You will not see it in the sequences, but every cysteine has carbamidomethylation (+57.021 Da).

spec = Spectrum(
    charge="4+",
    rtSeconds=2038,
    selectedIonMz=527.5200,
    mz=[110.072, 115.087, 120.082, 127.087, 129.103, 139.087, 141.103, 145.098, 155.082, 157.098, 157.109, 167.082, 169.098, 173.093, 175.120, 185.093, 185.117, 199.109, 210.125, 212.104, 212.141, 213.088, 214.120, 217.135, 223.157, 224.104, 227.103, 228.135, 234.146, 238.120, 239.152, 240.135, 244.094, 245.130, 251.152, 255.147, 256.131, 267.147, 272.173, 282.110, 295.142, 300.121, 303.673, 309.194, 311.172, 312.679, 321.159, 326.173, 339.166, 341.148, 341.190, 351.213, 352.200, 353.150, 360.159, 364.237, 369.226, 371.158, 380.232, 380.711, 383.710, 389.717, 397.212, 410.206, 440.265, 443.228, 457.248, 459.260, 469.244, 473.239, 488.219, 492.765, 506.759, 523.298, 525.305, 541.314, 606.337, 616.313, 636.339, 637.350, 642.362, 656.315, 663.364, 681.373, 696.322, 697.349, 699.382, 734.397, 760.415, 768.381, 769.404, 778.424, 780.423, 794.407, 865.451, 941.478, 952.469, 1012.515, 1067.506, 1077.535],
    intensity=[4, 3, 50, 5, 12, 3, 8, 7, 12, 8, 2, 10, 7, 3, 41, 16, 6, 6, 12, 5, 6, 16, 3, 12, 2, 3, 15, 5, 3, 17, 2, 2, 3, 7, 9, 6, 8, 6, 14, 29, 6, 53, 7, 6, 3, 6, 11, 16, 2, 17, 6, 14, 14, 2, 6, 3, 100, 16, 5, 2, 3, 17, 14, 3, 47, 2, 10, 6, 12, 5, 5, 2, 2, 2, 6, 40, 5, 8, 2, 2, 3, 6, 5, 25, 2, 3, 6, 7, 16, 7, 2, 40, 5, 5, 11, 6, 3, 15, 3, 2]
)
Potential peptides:
#1 FPDQKPEVAPSDPGTTAPPR (secure, 99%)
Calculated monoisotopic mass: 2106.0382 Da
Intensity explained: 76%
Protein: Rabphilin-3A (RPH3A, Q9Y2J0)
Position in protein: 310-329
Species: Homo sapiens
What each peak is: 120.082 is imm F; 127.087 is internal PG-CO; 141.103 is internal AP-CO; 145.098 is internal TA-CO; 155.082 is internal PG; 157.098 is internal PS-CO; 157.109 is y1-H2O+; 167.082 is internal PS-H2O; 169.098 is internal AP; 173.093 is internal TA; 175.120 is y1+; 185.093 is internal PS; 185.117 is y3++; 199.109 is internal PE-CO; 213.088 is internal PD; 217.135 is a2+; 227.103 is internal PE; 238.120 is internal APS-H2O; 244.094 is internal DQ; 245.130 is b2+; 255.147 is y2-NH3+; 256.131 is internal APS; 272.173 is y2+; 282.110 is internal PSD-H2O; 300.121 is internal PSD; 312.679 is y6-H2O++; 326.173 is internal PEV; 341.148 is internal PDQ; 341.190 is y7-H2O++; 352.200 is y3-NH3+; 360.159 is b3+; 369.226 is y3+; 371.158 is internal APSD; 389.717 is y8-H2O++; 397.212 is internal PEVA; 440.265 is y4+; 469.244 is internal PDQK; 488.219 is b4+; 506.759 is b9++; 523.298 is y5-H2O+; 541.314 is y5+; 616.313 is b5+; 642.362 is y6+; 656.315 is b12++; 681.373 is y7-H2O+; 699.382 is y7+; 778.424 is y8-H2O+; 865.451 is y17-H2O++; 941.478 is b8+; 1012.515 is b9+; 1077.535 is y11-H2O+

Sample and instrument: Species sampled: Homo sapiens. The protein sample was treated with trypsin for digestion. The data were collected using HCD fragmentation.